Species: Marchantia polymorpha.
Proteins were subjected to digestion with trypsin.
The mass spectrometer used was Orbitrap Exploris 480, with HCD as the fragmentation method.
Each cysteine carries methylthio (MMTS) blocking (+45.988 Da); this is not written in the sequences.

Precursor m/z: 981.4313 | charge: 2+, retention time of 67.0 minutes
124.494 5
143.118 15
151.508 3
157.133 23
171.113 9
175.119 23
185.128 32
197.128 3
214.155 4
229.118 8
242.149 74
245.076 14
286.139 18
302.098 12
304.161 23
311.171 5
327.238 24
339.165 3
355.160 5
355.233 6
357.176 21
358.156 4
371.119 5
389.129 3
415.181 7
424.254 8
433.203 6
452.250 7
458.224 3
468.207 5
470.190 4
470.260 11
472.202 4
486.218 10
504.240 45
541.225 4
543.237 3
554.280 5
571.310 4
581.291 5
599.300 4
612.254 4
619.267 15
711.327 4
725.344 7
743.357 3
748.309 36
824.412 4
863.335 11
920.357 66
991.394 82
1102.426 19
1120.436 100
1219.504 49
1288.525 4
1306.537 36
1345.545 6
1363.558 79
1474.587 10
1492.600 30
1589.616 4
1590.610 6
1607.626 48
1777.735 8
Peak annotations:
143.12: int(GL-CO)
157.13: a2
171.11: int(GL)
175.12: y1
185.13: b2
214.16: a3
229.12: int(LD)
242.15: b3
245.08: int(DE)
286.14: int(GLD)
302.10: int(DEG)
304.16: y2
327.24: a4
355.23: b4
357.18: int(AGLD)
389.13: int(DEGS)
415.18: int(GLDE)
433.20: y3
452.25: b5-H2O
470.26: b5
504.24: y4
571.31: a6
581.29: b6-H2O
599.30: b6
619.27: y5
725.34: b8-H2O
743.36: b8
748.31: y6
824.41: b9-H2O
863.34: y7
920.36: y8
991.39: y9
1102.43: y10-H2O
1120.44: y10
1219.50: y11
1288.53: y12-H2O
1306.54: y12
1345.55: y13-H2O
1363.56: y13
1474.59: y14-H2O
1492.60: y14
1589.62: y15-H2O
1590.61: y15-NH3
1607.63: y15
1777.74: y17
Proposed peptide: LAGLDEGSVEAGDEDAEER
Conf.: secure
Modifications: none | Chemical formula: C78H124N22O37 | Calculated mass: 1960.8498 Da | Bond coverage: 17 of 18 | Termini: one end was not made by the enzyme